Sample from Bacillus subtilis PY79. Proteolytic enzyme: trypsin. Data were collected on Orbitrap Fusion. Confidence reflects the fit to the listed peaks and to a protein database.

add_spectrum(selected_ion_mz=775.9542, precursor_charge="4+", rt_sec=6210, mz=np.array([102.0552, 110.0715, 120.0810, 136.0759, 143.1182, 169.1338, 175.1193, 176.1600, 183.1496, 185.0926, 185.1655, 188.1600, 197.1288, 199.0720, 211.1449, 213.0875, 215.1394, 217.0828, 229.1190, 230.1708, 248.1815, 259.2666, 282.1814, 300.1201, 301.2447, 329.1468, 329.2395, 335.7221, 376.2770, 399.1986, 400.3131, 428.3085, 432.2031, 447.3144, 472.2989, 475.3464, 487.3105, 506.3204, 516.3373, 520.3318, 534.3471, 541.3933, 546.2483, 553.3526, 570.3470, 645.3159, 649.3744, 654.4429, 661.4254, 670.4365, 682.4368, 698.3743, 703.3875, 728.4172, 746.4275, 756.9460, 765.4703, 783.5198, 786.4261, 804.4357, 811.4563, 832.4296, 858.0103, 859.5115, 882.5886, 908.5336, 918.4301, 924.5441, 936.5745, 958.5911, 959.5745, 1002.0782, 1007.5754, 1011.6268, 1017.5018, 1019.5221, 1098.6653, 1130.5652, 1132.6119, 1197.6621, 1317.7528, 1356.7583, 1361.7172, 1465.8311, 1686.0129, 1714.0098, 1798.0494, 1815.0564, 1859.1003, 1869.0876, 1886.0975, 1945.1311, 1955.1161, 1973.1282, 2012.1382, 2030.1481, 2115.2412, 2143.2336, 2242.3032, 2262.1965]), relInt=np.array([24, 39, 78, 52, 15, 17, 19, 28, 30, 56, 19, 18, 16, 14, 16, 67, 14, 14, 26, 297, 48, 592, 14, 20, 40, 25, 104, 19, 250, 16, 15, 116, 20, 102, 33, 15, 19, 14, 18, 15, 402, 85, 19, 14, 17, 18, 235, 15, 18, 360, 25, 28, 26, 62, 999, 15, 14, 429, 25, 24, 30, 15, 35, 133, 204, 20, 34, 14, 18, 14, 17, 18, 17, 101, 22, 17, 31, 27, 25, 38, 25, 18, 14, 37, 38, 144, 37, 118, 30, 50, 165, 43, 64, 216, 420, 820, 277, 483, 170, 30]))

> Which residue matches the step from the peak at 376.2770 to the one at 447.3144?
It works out to 71.0374, which fits alanine (A) (residue mass 71.0371).

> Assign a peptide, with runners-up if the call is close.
{"[TMT6plex]-VVIELVESEEK[TMT6plex]TASGIVLPDSAK[TMT6plex]": "secure, 99%"}

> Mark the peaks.
102.0552 = E immonium, 183.1496 = int LP-CO, 185.0926 = int PD-CO, 199.0720 = int ES-H2O, 211.1449 = int LP, 213.0875 = int PD, 217.0828 = int ES, 229.1190 = int VE, 230.1708 = whole tag, 300.1201 = int PDS, 301.2447 = a1, 329.2395 = b1, 376.2770 = y1, 400.3131 = a2, 428.3085 = b2, 447.3144 = y2, 487.3105 = int EK[TMT6plex], 516.3373 = y3-H2O, 534.3471 = y3, 541.3933 = b3, 649.3744 = y4, 670.4365 = b4, 703.3875 = int SEEK[TMT6plex], 728.4172 = y5-H2O, 746.4275 = y5, 783.5198 = b5, 859.5115 = y6, 882.5886 = b6, 1002.0782 = y15++, 1011.6268 = b7, 1098.6653 = b8, 1356.7583 = b10, 1686.0129 = a11, 1714.0098 = b11, 1815.0564 = b12, 1886.0975 = b13, 1945.1311 = a14, 1955.1161 = b14-H2O, 1973.1282 = b14, 2012.1382 = b15-H2O, 2030.1481 = b15, 2115.2412 = a16, 2143.2336 = b16, 2242.3032 = b17

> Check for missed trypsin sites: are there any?
The enzyme failed to cut after K11, giving a count of 1.

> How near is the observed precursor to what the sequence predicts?
The error is -0.3 ppm relative to the theoretical m/z of 775.9545.